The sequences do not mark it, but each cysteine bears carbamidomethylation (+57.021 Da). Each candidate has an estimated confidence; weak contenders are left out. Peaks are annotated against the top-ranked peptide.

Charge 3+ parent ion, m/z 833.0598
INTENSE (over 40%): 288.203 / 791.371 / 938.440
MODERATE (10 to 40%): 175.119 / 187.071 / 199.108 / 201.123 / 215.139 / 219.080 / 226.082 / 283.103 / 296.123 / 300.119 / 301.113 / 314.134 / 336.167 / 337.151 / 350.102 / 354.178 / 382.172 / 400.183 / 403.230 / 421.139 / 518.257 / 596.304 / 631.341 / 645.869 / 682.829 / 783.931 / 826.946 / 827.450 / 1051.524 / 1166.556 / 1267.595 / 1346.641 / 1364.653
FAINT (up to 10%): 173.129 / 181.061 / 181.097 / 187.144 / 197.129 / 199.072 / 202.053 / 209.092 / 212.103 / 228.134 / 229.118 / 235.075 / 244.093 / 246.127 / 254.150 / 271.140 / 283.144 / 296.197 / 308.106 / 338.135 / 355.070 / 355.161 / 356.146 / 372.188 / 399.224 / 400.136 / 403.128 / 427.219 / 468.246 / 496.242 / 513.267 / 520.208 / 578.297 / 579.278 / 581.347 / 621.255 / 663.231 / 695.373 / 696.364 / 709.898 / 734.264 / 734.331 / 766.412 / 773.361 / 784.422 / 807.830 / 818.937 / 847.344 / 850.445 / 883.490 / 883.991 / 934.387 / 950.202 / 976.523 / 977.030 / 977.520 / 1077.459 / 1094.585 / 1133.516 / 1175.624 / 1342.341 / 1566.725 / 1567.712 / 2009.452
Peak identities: 173.129 is internal TV-CO | 175.119 is y1 | 181.097 is internal PT-H2O | 187.144 is internal LT-CO | 197.129 is internal LT-H2O | 199.108 is internal PT | 201.123 is internal TV | 215.139 is internal LT | 219.080 is internal AM(ox) | 226.082 is b2-H2O | 229.118 is internal DI | 235.075 is internal M(ox)S | 244.093 is b2 | 271.140 is internal NGV | 283.103 is b3-H2O | 288.203 is y2 | 296.123 is internal DPT-H2O | 300.119 is internal SDP | 301.113 is b3 | 308.106 is internal FC | 314.134 is internal DPT | 350.102 is internal M(ox)SD | 372.188 is a4 | 382.172 is b4-H2O | 400.183 is b4 | 403.230 is y3 | 421.139 is internal AM(ox)SD | 427.219 is internal PTDI | 496.242 is b5-NH3 | 513.267 is b5 | 518.257 is y4 | 596.304 is b6-H2O | 631.341 is y5 | 682.829 is y11++ | 695.373 is b7-H2O | 766.412 is b8-H2O | 773.361 is y6-H2O | 784.422 is b8 | 791.371 is y6 | 938.440 is y7 | 1051.524 is y8 | 1133.516 is b11 | 1166.556 is y9 | 1267.595 is y10 | 1346.641 is y11-H2O | 1364.653 is y11 | 1566.725 is y13
Sequence: ENGVLTVAM(ox)SDPTDIFCIDDIR
Match confidence: 0.99
PTMs: oxidation on M9; Chemical formula: C105H169N27O39S2; Bonds covered: 17 of 21; Neutral mass: 2496.158 Da

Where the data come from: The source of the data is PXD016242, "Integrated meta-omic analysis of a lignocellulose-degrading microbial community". The sample: organism: SEM1b microbial consortium (Ruminiclostridium thermocellum, Coprothermobacter proteolyticus, Methanothermobacter thermautotrophicus and others); material: cells from culture; medium: spruce cellulose medium; time: 13 h. The peptides result from digestion with trypsin. These are HCD spectra acquired on Q Exactive.